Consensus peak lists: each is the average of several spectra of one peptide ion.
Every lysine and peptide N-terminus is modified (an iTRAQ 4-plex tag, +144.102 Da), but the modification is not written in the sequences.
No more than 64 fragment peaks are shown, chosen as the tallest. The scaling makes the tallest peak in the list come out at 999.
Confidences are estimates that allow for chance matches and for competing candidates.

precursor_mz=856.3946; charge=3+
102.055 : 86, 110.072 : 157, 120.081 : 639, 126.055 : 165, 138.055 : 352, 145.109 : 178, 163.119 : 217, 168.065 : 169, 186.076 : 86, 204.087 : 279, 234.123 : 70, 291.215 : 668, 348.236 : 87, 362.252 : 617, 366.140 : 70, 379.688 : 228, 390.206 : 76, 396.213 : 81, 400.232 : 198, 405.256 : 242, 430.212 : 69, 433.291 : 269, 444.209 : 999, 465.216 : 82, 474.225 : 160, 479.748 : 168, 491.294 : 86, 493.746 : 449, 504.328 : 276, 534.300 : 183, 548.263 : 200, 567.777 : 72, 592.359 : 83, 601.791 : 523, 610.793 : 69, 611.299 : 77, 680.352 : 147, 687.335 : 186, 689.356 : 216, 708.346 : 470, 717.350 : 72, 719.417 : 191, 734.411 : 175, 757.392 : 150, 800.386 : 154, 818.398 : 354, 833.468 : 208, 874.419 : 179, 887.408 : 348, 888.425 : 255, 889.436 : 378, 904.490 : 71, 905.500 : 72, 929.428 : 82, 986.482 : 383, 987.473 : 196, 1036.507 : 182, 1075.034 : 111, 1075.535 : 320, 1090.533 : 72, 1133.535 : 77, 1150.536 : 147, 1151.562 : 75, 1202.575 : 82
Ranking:
1. NHYQAEVFSVNFAES(ph)EEAK - secure
Chemical formula: C105[13C]6H164N27[15N]2O39P
Matched intensity: 60%
Order not shown by the fragments: N1-H2, Y3-Q4, V10-N11, F12-E16
Interpreted peaks: 291.22 [y1 +K], 362.25 [y2 +A], 491.29 [y3 +E], 396.21 [b2 +NH], 687.34 [b4 +YQ], 379.69 [b5^2 +A], 887.41 [b6 +E], 444.21 [b6^2], 986.48 [b7 +V], 493.75 [b7^2], 1133.54 [b8 +F], 610.79 [b9^2 +S], 717.35 [b11^2 +VN], 689.36 [y5-98], 818.40 [y6-98], 889.44 [y7-98], 1036.51 [y8-98], 1150.54 [y9-98], 1202.58 [b9-18], 601.79 [b9-18^2], 708.35 [b11-18^2], 102.06 [Imm-E], 110.07 [Imm-H], 120.08 [Imm-F], 145.11 [cleaved tag], 611.30 [b9^2 M+1], 888.43 [b6 M+1], 987.47 [b7 M+1]

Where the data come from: This sample is of Mus musculus origin. The peptide ions were fragmented by HCD.